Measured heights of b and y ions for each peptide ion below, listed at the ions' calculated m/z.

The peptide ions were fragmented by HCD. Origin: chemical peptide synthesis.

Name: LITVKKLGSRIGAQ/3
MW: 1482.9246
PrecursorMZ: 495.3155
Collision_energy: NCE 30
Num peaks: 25
147.08 90 y1
218.11 10 y2
227.18 122 b2
275.14 4 y3
328.22 21 b3
388.22 6 y4
398.79 4 b7^2+
401.23 8 y8^2+
427.29 5 b4
427.30 5 b8^2+
465.28 39 y9^2+
529.33 184 y10^2+
544.32 8 y5
548.86 8 b10^2+
578.86 80 y11^2+
629.39 999 y12^2+
631.35 26 y6
633.92 7 b12^2+
669.43 52 b13^2+
683.48 11 b6
685.93 170 y13^2+
688.37 155 y7
801.46 135 y8
929.55 83 y9
1057.65 20 y10

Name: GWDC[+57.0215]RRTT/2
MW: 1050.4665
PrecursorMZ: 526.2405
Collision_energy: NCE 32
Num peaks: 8
120.07 270 y1
221.11 134 y2
244.11 272 b2
347.18 999 y5^2+
377.21 63 y3
404.69 82 y6^2+
416.19 211 b6^2+
466.71 102 b7^2+

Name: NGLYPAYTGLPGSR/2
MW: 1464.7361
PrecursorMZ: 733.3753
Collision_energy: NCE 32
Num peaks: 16
172.07 174 b2
175.12 13 y1
285.16 569 b3
416.23 114 y4
448.22 23 b4
509.77 93 y10^2+
529.31 13 y5
586.33 65 y6
591.30 55 y11^2+
616.31 4 b6
687.38 110 y7
850.44 110 y8
921.48 83 y9
1018.53 999 y10
1181.59 215 y11
1294.68 6 y12

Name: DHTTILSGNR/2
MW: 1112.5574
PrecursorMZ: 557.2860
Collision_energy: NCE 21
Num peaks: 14
175.12 52 y1
253.09 999 b2
346.18 130 y3
354.14 398 b3
433.22 300 y4
455.19 179 b4
499.77 285 y9^2+
546.30 544 y5
568.27 263 b5
659.38 229 y6
681.36 184 b6
760.43 489 y7
768.39 83 b7
861.48 878 y8

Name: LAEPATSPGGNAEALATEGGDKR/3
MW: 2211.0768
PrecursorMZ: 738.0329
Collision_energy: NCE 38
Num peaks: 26
175.12 272 y1
185.13 55 b2
303.21 999 y2
314.17 21 b3
381.69 21 y7^2+
417.21 15 y8^2+
418.24 20 y3
475.26 37 y4
532.28 250 y5
661.33 134 y6
666.33 45 y13^2+
670.34 22 b7
694.84 16 y14^2+
723.35 45 y15^2+
762.37 290 y7
771.88 404 y16^2+
815.40 37 y17^2+
833.41 403 y8
946.50 201 y9
1017.53 232 y10
1146.57 150 y11
1217.61 86 y12
1331.66 26 y13
1388.68 40 y14
1445.70 78 y15
1542.75 169 y16

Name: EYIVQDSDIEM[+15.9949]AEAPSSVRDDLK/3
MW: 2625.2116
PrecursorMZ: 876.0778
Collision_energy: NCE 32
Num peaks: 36
147.11 84 y1
260.20 356 y2
293.11 999 b2
375.22 48 y3
406.20 323 b3
460.25 7 y8^2+
490.25 20 y4
505.27 38 b4
508.77 88 y9^2+
544.29 55 y10^2+
608.81 15 y11^2+
633.32 17 b5
644.33 29 y12^2+
646.35 52 y5
717.85 60 y13^2+
745.42 23 y6
782.37 87 y14^2+
832.45 36 y7
838.91 87 y15^2+
896.43 40 y16^2+
919.48 39 y8
939.94 154 y17^2+
950.41 13 b8
997.45 237 y18^2+
1016.54 604 y9
1061.48 150 y19^2+
1063.49 11 b9
1087.57 297 y10
1111.02 226 y20^2+
1167.56 48 y21^2+
1192.54 8 b10
1216.62 131 y11
1287.65 120 y12
1434.69 44 y13
1563.73 53 y14
1676.82 10 y15

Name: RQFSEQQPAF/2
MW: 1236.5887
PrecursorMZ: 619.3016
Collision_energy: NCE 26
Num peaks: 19
166.09 36 y1
237.12 39 y2
285.17 17 b2
324.66 9 b5^2+
334.18 588 y3
388.69 60 b6^2+
432.24 39 b3
452.72 168 b7^2+
462.23 23 y4
501.24 117 b8^2+
519.27 32 b4
536.76 82 b9^2+
590.29 5 y5
648.31 89 b5
776.37 146 b6
806.37 2 y7
904.43 999 b7
953.44 2 y8
1072.52 49 b9

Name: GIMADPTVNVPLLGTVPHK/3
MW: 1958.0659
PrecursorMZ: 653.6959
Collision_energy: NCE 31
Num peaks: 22
147.11 103 y1
171.11 315 b2
284.17 44 y2
302.15 249 b3
373.19 98 b4
381.22 566 y3
480.29 64 y4
481.30 251 y9^2+
488.22 84 b5
638.36 355 y6
736.44 315 y14^2+
751.45 215 y7
785.39 42 b8
793.95 40 y15^2+
864.53 81 y8
899.43 58 b9
961.58 999 y9
998.50 33 b10
1060.65 94 y10
1174.69 231 y11
1273.76 48 y12
1374.81 26 y13

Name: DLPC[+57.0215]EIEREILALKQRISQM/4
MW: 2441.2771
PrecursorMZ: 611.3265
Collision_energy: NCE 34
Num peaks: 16
150.06 157 y1
229.12 234 b2
445.75 60 y7^2+
537.81 35 y9^2+
594.35 40 y10^2+
634.33 31 y5
653.03 69 y16^3+
706.38 203 y17^3+
738.73 999 y18^3+
762.39 176 y6
890.49 145 y7
979.05 74 y16^2+
1003.57 63 y8
1059.06 133 y17^2+
1074.61 60 y9
1187.69 29 y10

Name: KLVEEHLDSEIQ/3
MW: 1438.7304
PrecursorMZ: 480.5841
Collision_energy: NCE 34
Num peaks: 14
147.08 999 y1
242.19 30 b2
260.16 88 y2
341.25 18 b3
368.70 46 b6^2+
425.25 22 b7^2+
482.76 140 b8^2+
526.27 128 b9^2+
590.80 223 b10^2+
599.34 20 b5
736.40 53 b6
849.48 20 b7
964.51 26 b8
1180.58 54 b10